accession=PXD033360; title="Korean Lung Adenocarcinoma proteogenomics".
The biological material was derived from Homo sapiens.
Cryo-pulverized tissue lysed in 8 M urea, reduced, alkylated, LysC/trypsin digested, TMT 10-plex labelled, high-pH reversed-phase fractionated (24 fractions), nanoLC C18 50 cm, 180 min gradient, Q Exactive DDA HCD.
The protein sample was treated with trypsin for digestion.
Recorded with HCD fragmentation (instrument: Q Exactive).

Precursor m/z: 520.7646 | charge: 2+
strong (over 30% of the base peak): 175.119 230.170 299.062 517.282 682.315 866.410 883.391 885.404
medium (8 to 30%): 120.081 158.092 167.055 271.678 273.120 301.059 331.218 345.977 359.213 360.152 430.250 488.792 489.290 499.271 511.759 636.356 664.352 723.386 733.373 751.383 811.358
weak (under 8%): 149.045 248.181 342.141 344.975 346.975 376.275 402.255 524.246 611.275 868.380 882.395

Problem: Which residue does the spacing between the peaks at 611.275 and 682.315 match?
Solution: Gap 71.040: alanine (A), residue mass 71.037.

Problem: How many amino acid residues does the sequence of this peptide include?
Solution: Length: 7 residues.

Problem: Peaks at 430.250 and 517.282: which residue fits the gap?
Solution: The difference is 87.032, which corresponds to serine (S), residue mass 87.032.

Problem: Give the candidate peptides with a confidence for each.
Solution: {"(tmt)-EASFSDR": 0.99}

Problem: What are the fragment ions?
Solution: 175.12 y_1 +R, 524.25 y_4 +FSD, 611.28 y_5 +S, 682.32 y_6 +A, 359.21 b_1 +(tmt)-E, 430.25 b_2 +A, 517.28 b_3 +S, 664.35 b_4 +F, 751.38 b_5 +S, 866.41 b_6 +D, 158.09 y_1-NH3, 273.12 y_2-NH3, 360.15 y_3-NH3, 499.27 b_3-H2O, 733.37 b_5-H2O, 331.22 a_1, 402.26 a_2, 489.29 a_3, 636.36 a_4, 723.39 a_5, 511.76 precursor-H2O 2+, 120.08 imm F, 230.17 whole tag

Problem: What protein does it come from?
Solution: Matrix-remodeling-associated protein 5 (MXRA5, Q9NR99), residues 2014 to 2020.